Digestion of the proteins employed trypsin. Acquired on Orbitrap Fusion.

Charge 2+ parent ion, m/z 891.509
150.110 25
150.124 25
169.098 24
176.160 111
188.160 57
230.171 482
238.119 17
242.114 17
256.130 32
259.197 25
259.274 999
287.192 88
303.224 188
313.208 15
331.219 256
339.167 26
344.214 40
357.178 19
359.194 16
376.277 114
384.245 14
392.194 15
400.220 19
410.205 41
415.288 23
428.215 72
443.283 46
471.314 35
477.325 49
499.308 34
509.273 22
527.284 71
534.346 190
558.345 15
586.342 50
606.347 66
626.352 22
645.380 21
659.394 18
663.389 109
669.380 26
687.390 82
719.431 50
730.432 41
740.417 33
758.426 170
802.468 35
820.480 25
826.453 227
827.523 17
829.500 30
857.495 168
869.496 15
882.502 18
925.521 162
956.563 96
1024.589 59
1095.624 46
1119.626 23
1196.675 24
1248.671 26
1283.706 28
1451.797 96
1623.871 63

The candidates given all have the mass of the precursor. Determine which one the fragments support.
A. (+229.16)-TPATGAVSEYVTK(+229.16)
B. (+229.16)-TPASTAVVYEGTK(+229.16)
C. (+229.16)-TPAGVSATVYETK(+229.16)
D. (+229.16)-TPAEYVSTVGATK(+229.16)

Answer: B
The number of matched b and y ions is 6 for A, 20 for B, 6 for C and 6 for D.

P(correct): 99%
Peak assignments: 376.277 y1, 477.325 y2, 534.346 y3, 663.389 y4, 826.453 y5, 925.521 y6, 1024.589 y7, 1095.624 y8, 1196.675 y9, 1283.706 y10, 1451.797 y12, 331.219 b1, 499.308 b3, 586.342 b4, 687.390 b5, 758.426 b6, 857.495 b7, 956.563 b8, 1119.626 b9, 1248.671 b10, 645.380 y4-H2O, 669.380 b5-H2O, 740.417 b6-H2O, 303.224 a1, 471.314 a3, 558.345 a4, 659.394 a5, 730.432 a6, 829.500 a7, 882.502 parent-H2O++, 169.098 internal PA, 238.119 internal PAS-H2O, 256.130 internal PAS, 357.178 internal PAST, 359.194 internal STAV, 428.215 internal PASTA, 527.284 internal PASTAV, 230.171 tag ion